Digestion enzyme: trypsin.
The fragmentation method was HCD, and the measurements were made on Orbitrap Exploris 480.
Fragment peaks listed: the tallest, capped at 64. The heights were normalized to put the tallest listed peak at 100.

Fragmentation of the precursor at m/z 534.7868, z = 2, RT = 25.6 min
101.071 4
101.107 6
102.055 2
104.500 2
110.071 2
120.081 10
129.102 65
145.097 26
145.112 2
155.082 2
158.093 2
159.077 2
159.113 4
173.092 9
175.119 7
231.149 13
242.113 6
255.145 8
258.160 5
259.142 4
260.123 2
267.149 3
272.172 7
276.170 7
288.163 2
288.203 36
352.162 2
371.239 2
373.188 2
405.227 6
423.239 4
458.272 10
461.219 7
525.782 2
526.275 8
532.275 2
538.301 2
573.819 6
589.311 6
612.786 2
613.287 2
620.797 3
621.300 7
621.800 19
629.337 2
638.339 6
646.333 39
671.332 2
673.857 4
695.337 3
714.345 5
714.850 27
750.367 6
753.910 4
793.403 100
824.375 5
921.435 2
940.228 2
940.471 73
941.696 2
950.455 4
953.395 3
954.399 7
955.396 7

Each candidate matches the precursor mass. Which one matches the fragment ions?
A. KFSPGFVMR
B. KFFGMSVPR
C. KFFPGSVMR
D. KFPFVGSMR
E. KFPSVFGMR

B (KFFGMSVPR).

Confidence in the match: confident
Peak assignments: {"a1": 101.107, "imm. F": 120.081, "y1-17": 158.093, "y1": 175.119, "y2-17": 255.145, "b2-18": 258.160, "b2-17": 259.142, "y2": 272.172, "b2": 276.170, "y3": 371.239, "b3-18": 405.227, "b3": 423.239, "y4": 458.272, "prec-18^2+": 525.782, "prec-17^2+": 526.275, "y5": 589.311, "y6": 646.333, "y7": 793.403, "y8": 940.471}